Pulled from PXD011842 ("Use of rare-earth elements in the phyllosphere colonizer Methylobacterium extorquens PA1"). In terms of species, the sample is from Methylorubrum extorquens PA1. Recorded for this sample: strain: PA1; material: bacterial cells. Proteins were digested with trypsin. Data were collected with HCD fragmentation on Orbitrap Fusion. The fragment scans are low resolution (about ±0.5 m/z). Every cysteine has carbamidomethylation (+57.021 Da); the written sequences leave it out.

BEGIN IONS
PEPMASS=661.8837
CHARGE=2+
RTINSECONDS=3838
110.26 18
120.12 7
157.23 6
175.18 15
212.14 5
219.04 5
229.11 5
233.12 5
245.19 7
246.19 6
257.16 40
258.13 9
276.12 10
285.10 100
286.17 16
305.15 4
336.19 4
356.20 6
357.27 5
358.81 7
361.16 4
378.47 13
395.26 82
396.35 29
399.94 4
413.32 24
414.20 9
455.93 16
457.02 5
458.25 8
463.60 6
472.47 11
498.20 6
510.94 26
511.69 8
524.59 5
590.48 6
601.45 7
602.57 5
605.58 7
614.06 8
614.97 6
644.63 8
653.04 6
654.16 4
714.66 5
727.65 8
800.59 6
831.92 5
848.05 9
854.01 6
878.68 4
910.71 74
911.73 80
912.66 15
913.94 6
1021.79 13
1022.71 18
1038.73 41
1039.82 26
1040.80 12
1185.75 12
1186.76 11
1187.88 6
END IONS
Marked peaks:
m/z 120.12: imm F
m/z 157.23: y1-H2O
m/z 175.18: y1
m/z 257.16: a2
m/z 285.10: b2
m/z 395.26: b3-H2O
m/z 396.35: b3-H2O iso1
m/z 413.32: b3
m/z 414.20: b3 iso1
m/z 455.93: y8 2+
m/z 472.47: y4
m/z 510.94: y9-H2O 2+
m/z 601.45: y5
m/z 653.04: p-H2O 2+
m/z 714.66: y6
m/z 910.71: y8
m/z 1021.79: y9-NH3
m/z 1038.73: y9
m/z 1039.82: y9 iso1
m/z 1185.75: y10
m/z 1186.76: y10 iso1
Peptide: HFQPVIEAIIR (prob. 99%)
Modified residues: none
Theoretical neutral mass: 1321.7507 Da
Precursor mass error: +1.7 ppm
Backbone bonds with an ion: 7 of 10
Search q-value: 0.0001
Measured neutral mass: 1321.753 Da
Residues whose order the peaks leave open: P4-V5, A8-I10